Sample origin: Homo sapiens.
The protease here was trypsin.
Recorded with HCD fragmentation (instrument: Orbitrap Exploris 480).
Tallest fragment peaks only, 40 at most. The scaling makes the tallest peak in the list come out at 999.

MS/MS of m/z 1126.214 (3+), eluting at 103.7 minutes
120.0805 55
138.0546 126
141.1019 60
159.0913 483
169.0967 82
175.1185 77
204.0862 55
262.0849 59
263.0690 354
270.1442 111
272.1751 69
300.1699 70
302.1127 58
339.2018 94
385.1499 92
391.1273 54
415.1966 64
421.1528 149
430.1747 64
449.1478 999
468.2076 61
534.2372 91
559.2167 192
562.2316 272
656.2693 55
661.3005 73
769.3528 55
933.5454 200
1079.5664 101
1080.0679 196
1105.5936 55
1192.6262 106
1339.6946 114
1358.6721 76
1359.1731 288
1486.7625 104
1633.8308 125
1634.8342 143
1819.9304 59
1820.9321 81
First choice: M[Oxidation]DWLVPATC[Carbamidomethyl]EPIQSVFFFSGDK[TMTpro]YYR [near certain]
Calculated mass: 3375.6269 Da
Explained intensity: 90%
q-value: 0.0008
Taxon: Homo sapiens
Order not shown by the fragments: M1-D2, P6-E10, P11-Q13, S14-V15, G20-D21, K22-Y24
Interpreted peaks: F immonium = 120.0805, internal-PA-CO = 141.1019, W immonium = 159.0913, internal-PA = 169.0967, y_1 = 175.1185, internal-TC[Carbamidomethyl] = 262.0849, b_2 = 263.0690, internal-PAT = 270.1442, internal-WL-CO = 272.1751, internal-WL = 300.1699, internal-DW = 302.1127, internal-PIQ = 339.2018, b_3-CH4SO = 385.1499, internal-TC[Carbamidomethyl]E = 391.1273, internal-DWL = 415.1966, a_3 = 421.1528, internal-PATC[Carbamidomethyl] = 430.1747, b_3 = 449.1478, a_4 = 534.2372, internal-PATC[Carbamidomethyl]E = 559.2167, b_4 = 562.2316, internal-PATC[Carbamidomethyl]EP = 656.2693, b_5 = 661.3005, y_4 = 933.5454, y_15²⁺ = 1079.5664, y_15²⁺ 13C = 1080.0679, y_6 = 1105.5936, y_7 = 1192.6262, y_8 = 1339.6946, y_20²⁺ = 1358.6721, y_9 = 1486.7625, y_10 = 1633.8308, y_10 13C = 1634.8342, y_12 = 1819.9304, y_12 13C = 1820.9321